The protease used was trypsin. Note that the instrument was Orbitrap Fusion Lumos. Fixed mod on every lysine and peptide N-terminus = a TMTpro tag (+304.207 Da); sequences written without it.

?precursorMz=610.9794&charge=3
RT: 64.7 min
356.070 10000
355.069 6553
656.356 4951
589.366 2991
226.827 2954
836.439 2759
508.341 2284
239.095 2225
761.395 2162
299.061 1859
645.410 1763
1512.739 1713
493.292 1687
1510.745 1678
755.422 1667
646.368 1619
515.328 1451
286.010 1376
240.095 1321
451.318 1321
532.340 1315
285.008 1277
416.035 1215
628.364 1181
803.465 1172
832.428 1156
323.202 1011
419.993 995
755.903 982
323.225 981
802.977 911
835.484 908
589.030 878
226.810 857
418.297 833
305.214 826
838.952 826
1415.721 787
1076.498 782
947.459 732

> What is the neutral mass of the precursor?
1829.916 Da, from (m/z − 1.00728) × 3.

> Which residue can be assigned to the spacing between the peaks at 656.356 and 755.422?
A residue mass of 99.068, that of valine (V), matches the observed gap of 99.066.

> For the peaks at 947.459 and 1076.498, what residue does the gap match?
The residue mass of glutamate (E) is 129.043, which matches the gap of 129.039.

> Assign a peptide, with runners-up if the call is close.
TSYVEDAN[Deamidated]MLQVR
Confidence: confident

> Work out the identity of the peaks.
515.328: y4, 646.368: y5, 761.395: y6, 832.428: y7, 947.459: y8, 1076.498: y9, 493.292: b2, 656.356: b3, 755.422: b4, 628.364: a3, 305.214: whole tag

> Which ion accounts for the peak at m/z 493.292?
What appears at m/z 493.292 is b2, namely the first 2 residues (TS), charge 1+.

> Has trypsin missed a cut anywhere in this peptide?
No missed sites.